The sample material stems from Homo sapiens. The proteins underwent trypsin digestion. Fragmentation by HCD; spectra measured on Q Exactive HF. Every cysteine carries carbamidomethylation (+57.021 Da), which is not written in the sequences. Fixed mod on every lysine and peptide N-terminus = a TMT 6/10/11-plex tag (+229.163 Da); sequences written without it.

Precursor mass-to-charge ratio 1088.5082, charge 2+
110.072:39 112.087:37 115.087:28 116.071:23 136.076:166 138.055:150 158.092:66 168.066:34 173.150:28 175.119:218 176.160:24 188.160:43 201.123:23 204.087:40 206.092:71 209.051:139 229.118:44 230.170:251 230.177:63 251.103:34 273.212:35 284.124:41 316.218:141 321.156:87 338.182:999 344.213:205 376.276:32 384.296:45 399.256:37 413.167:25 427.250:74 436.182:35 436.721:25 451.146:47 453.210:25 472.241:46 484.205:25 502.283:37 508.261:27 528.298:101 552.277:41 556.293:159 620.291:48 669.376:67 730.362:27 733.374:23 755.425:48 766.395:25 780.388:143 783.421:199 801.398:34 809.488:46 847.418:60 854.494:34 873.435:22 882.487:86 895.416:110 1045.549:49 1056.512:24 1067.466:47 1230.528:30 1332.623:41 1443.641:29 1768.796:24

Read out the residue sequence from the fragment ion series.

The precursor's neutral mass is 2175.002 Da, given m/z 1088.5082 and charge 2+.

Reading from the C-terminal end, the y series starts at water plus a proton (19.018):
y1 175.119: +156.101 = R
y2 338.182: +163.063 = Y
y3 453.210: +115.028 = D
y4 552.277: +99.067 = V
y6 780.388: +228.111 = a gap that may be D + L/I, or E + V, or M + P (this step gives no order)
y7 895.416: +115.028 = D
y9 1067.466: +172.050 = a gap that may be D + G (this step gives no order)
y10 1230.528: +163.062 = Y
y12 1443.641: +213.113 = a gap that may be G + R, or N + V (this step gives no order)
Whole peptide (MH+) minus the last y ion: 732.37 = residues left unassigned

b ladder, read from the N-terminal end, beginning with a proton (1.007):
b1 344.213: +343.206 = N with the terminal +229.16
b3 620.291: +276.078 = a gap that may be E + M(+15.99) (this step gives no order)
b4 733.374: +113.083 = L/I
b5 847.418: +114.044 = N

The complement of y 1230.528 lies 99.07 from b 847.418: V

Putting the steps together: N(276.078 Da)LNVY(172.050 Da)D(228.111 Da)VDYR. This is not a full sequence. Mass does not tell L from I, so L stands for either.

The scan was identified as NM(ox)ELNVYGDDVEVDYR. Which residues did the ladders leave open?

M(ox)E accounts for the 276.078 gap (calc. 276.078).
GD accounts for the 172.050 gap (calc. 172.048).
VE accounts for the 228.111 gap (calc. 228.111).
Calculated mass 2174.999 Da; observed 2175.002 Da.

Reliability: high, 99%
Fragment matches:
y1+: 175.119
y2+: 338.182
y3+: 453.210
y4+: 552.277
y6+: 780.388
y7+: 895.416
y9+: 1067.466
y10+: 1230.528
y12+: 1443.641
b1+: 344.213
b3+: 620.291
b4+: 733.374
b5+: 847.418
y1-NH3+: 158.092
y2-NH3+: 321.156
y3-NH3+: 436.182
y15-CH4SO+: 1768.796
b2-CH4SO+: 427.250
b3-CH4SO+: 556.293
b4-CH4SO+: 669.376
b5-CH4SO+: 783.421
b6-CH4SO+: 882.487
b7-CH4SO+: 1045.549
b10-CH4SO+: 1332.623
a1+: 316.218
p-CH4SO++: 1056.512
internal VE-CO: 201.123
internal VE: 229.118
internal YGDD: 451.146
immonium R-NH3: 112.087
immonium Y: 136.076
whole tag: 230.170